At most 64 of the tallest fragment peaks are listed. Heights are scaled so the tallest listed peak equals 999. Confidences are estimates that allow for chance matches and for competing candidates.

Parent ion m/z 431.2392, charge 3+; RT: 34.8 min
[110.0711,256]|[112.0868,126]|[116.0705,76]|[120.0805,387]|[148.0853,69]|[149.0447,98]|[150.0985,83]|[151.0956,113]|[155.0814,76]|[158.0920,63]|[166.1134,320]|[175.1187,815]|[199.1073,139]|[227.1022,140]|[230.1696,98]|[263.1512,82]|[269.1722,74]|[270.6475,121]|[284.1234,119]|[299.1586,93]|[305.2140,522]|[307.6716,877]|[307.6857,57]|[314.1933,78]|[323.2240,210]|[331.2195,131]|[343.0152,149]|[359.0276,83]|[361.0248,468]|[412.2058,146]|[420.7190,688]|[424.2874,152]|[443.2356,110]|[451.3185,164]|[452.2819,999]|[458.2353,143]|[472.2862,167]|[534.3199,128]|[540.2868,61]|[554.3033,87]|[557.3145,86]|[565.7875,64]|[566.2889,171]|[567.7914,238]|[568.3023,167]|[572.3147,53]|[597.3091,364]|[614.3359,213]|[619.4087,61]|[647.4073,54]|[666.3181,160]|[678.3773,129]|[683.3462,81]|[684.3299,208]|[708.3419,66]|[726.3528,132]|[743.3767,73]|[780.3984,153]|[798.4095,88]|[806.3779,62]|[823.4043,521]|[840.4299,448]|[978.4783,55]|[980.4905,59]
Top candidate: (tmtpro)-FPEGPERR 99%
PTMs: a TMTpro tag on the N-terminus
Molecular formula: C51[13C]7H91N15[15N]2O16
Calculated monoisotopic mass: 1290.7005 Da
Bonds covered: 6 of 7
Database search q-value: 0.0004
Taxon: Homo sapiens
Precursor neutral mass: 1290.696 Da
Order taken from the database: P5-E6
Fragment assignments:
imm(R-NH3): 112.09
imm(F): 120.08
GP internal: 155.08
y1-NH3: 158.09
y2++: 166.11
y1: 175.12
PE-CO internal: 199.11
PE internal: 227.10
y4-NH3++: 270.65
PEG internal: 284.12
y5-NH3++: 299.16
cleaved tag: 305.21
y5++: 307.67
y2-NH3: 314.19
y2: 331.22
y7-NH3++: 412.21
y7++: 420.72
a1: 424.29
y3-NH3: 443.24
b1: 452.28
y4-NH3: 540.29
y4: 557.31
y5-NH3: 597.31
y5: 614.34
PEGPER internal: 666.32
b3: 678.38
y6-NH3: 726.35
y6: 743.38
y7-NH3: 823.40
y7: 840.43

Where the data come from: The material is from Homo sapiens. Digestion: trypsin. Instrument = Orbitrap Exploris 480; fragmentation = HCD.